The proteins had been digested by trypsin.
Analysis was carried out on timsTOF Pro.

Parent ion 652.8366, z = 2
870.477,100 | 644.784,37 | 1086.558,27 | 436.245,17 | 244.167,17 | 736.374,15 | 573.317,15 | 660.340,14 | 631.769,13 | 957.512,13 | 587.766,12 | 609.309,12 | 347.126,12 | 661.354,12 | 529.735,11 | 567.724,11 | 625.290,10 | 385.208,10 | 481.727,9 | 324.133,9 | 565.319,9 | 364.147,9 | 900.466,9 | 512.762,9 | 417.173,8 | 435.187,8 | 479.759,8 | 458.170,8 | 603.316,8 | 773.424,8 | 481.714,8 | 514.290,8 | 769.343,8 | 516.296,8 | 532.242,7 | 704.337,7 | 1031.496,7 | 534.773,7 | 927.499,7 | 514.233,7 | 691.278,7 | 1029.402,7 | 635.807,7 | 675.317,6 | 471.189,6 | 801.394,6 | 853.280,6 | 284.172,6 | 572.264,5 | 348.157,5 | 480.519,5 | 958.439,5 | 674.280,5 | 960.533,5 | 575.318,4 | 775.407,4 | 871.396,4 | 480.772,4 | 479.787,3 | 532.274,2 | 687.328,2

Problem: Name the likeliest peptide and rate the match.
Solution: AFESPISGNNLR
Reliability: secure

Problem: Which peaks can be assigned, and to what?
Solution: 516.296 is y4+, 573.317 is y5+, 660.340 is y6+, 773.424 is y7+, 870.477 is y8+, 957.512 is y9+, 1086.558 is y10+, 348.157 is b3+, 435.187 is b4+, 532.242 is b5+, 534.773 is y10-H2O++, 417.173 is b4-H2O+, 514.233 is b5-H2O+, 385.208 is internal-SPIS